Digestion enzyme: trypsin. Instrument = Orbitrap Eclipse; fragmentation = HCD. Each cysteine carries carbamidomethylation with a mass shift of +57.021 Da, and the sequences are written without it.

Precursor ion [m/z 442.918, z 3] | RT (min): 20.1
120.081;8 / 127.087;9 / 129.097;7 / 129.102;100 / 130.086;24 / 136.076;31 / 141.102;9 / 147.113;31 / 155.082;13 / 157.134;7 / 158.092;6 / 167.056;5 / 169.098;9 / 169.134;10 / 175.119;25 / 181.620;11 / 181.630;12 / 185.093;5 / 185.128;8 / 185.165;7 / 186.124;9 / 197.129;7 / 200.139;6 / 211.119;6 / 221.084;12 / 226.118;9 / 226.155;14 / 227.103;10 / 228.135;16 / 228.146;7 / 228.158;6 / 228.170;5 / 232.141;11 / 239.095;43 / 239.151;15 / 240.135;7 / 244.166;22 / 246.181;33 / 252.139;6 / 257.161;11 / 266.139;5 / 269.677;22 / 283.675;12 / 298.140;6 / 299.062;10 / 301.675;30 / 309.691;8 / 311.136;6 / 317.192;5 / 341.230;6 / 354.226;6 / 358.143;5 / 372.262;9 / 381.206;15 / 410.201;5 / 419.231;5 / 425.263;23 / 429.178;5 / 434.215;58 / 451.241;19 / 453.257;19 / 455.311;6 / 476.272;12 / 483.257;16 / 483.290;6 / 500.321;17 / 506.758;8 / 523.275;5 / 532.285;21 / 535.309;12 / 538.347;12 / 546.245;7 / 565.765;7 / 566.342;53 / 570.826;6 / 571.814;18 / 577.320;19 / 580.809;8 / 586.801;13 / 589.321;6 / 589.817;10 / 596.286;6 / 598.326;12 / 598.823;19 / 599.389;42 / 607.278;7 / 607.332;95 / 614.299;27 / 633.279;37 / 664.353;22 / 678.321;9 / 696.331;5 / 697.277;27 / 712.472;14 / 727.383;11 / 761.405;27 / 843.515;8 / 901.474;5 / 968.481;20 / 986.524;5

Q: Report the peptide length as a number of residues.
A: 12 amino acid residues.

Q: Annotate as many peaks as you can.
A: 147.11 y1 +K, 246.18 y2 +V, 476.27 y4 +TE, 577.32 y5 +T, 664.35 y6 +S, 761.41 y7 +P, 381.21 y7++, 986.52 y9 +PQ, 571.81 y10++ +R, 607.33 y11++ +A, 185.13 b2 +IA, 341.23 b3 +R, 566.34 b5 +PQ, 283.68 b5++, 129.10 y1-H2O, 130.09 y1-NH3, 228.17 y2-H2O, 598.33 y11-H2O++, 598.82 y11-NH3++, 532.29 b10-H2O++, 157.13 a2, 538.35 a5, 453.26 internal ARPQ

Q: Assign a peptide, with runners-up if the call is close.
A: IARPQPSTTEVK [0.99]
Further peaks fit a co-eluting peptide: GKAPEMIVQKPK, 3+, precursor 442.59. Ions: 186.12 b2, 244.17 y2, 257.16 b3, 372.26 y3, 483.26 b5, 500.32 y4, 599.39 y5, 614.30 b6, 712.47 y6, 727.38 b7, 843.52 y7